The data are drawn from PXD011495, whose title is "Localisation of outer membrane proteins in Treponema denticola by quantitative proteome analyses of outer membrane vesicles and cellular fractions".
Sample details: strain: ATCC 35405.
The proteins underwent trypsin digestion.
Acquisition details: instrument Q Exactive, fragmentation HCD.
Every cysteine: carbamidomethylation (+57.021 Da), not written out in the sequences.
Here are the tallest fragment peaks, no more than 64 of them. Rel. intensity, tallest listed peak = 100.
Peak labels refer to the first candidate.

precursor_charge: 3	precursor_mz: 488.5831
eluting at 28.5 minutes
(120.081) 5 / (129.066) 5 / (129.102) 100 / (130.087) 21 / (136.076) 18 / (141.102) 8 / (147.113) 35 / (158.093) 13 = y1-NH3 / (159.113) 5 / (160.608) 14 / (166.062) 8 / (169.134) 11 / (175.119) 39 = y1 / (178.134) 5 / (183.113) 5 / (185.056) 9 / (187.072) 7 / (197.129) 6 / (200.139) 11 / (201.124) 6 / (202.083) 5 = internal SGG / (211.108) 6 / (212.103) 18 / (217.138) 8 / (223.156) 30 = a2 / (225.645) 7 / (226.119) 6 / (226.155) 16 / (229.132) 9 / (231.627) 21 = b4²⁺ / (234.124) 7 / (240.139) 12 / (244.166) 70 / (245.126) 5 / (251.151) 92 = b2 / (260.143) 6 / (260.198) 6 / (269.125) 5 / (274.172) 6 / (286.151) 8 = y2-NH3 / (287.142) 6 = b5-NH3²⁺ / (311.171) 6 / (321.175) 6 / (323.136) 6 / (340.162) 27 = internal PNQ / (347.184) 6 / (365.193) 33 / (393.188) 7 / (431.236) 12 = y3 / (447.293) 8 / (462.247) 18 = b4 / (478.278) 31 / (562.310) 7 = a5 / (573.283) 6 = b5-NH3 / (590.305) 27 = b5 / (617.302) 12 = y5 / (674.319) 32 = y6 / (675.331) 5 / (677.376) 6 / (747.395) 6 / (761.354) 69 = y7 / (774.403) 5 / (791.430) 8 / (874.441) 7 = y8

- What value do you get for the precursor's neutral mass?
  The neutral mass is 1462.727 Da, from (m/z − 1.00728) × 3.

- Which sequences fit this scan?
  {"HLPNQLSGGEQQR": "very strong"}
Probably mixed in: LHNIPVNTETAKK, 3+, precursor 488.94. Ions: y1 at 147.113, b3 at 365.193, y4 at 447.293, b4 at 478.278, y7 at 791.430